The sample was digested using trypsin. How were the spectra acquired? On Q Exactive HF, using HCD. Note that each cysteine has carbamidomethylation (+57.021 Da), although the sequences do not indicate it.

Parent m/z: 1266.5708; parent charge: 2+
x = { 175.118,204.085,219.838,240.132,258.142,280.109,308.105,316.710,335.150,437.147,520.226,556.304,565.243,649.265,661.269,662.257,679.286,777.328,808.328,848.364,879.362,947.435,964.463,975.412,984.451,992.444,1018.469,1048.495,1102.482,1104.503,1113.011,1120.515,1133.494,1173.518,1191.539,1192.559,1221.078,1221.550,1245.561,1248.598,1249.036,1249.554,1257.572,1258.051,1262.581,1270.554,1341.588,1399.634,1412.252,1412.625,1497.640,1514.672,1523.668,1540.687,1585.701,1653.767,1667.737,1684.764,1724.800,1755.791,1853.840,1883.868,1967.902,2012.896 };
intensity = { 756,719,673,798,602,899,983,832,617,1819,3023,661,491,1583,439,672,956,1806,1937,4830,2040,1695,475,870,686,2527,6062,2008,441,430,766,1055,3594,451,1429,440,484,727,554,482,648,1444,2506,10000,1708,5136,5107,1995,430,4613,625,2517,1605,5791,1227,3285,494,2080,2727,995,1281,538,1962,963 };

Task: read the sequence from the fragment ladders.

At charge 2+, a precursor m/z of 1266.5708 gives a neutral mass of 2531.127 Da.

Reading from the C-terminal end, the y series starts at water plus a proton (19.018):
y1 175.118: +156.100 = R
y2 335.150: +160.032 = C(+57.02)
y4 520.226: +185.076 = possibly A + N, or G + Q
y5 649.265: +129.039 = E
y6 777.328: +128.063 = Q
y7 848.364: +71.036 = A
y8 947.435: +99.071 = V
y9 1018.469: +71.034 = A
y10 1133.494: +115.025 = D
y11 1270.554: +137.060 = H
y12 1341.588: +71.034 = A
y13 1412.625: +71.037 = A
y14 1540.687: +128.062 = Q
y15 1653.767: +113.080 = L/I
y16 1724.800: +71.033 = A
y17 1853.840: +129.040 = E
y18 1967.902: +114.062 = N
How far from the last y ion to MH+? 564.23 = an unread stretch

b ladder, read from the N-terminal end, beginning with a proton (1.007):
b2 308.105: +307.098 = possibly C(+57.02) + F
b3 437.147: +129.042 = E
b4 565.243: +128.096 = K
b5 679.286: +114.043 = N
b6 808.328: +129.042 = E
b7 879.362: +71.034 = A
b8 992.444: +113.082 = L/I
b9 1120.515: +128.071 = Q
b10 1191.539: +71.024 = A
b11 1262.581: +71.042 = A
b12 1399.634: +137.053 = H
b13 1514.672: +115.038 = D
b14 1585.701: +71.029 = A
b15 1684.764: +99.063 = V
b16 1755.791: +71.027 = A
b17 1883.868: +128.077 = Q
b18 2012.896: +129.028 = E

Putting the steps together: [307.098 Da]EKNEALQAAHDAVAQE[185.076 Da]CR. This is not a full sequence. I and L are not distinguished.

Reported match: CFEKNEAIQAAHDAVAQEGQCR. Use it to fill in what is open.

307.098: C[+57.0215]F, 307.099 by calculation
185.076: GQ, 185.080 by calculation
Total: 2531.128 Da calculated, 2531.127 Da from the precursor.

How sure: 99%
Fragment assignments: y1+ at 175.118, int. EK-H2O at 240.132, int. EK at 258.142, a2+ at 280.109, b2+ at 308.105, y2+ at 335.150, b3+ at 437.147, y4+ at 520.226, b4+ at 565.243, y5+ at 649.265, b5-H2O+ at 661.269, b5-NH3+ at 662.257, b5+ at 679.286, y6+ at 777.328, b6+ at 808.328, y7+ at 848.364, b7+ at 879.362, y8+ at 947.435, b8-NH3+ at 975.412, y18++ at 984.451, b8+ at 992.444, y9+ at 1018.469, y19++ at 1048.495, b9-H2O+ at 1102.482, y20-NH3++ at 1104.503, y20++ at 1113.011, b9+ at 1120.515, y10+ at 1133.494, b10+ at 1191.539, b11-NH3+ at 1245.561, precursor-H2O++ at 1257.572, precursor-NH3++ at 1258.051, b11+ at 1262.581, y11+ at 1270.554, y12+ at 1341.588, b12+ at 1399.634, y13+ at 1412.625, b13-NH3+ at 1497.640, b13+ at 1514.672, y14-NH3+ at 1523.668, y14+ at 1540.687, b14+ at 1585.701, y15+ at 1653.767, b15-NH3+ at 1667.737, b15+ at 1684.764, y16+ at 1724.800, b16+ at 1755.791, y17+ at 1853.840, b17+ at 1883.868, y18+ at 1967.902, b18+ at 2012.896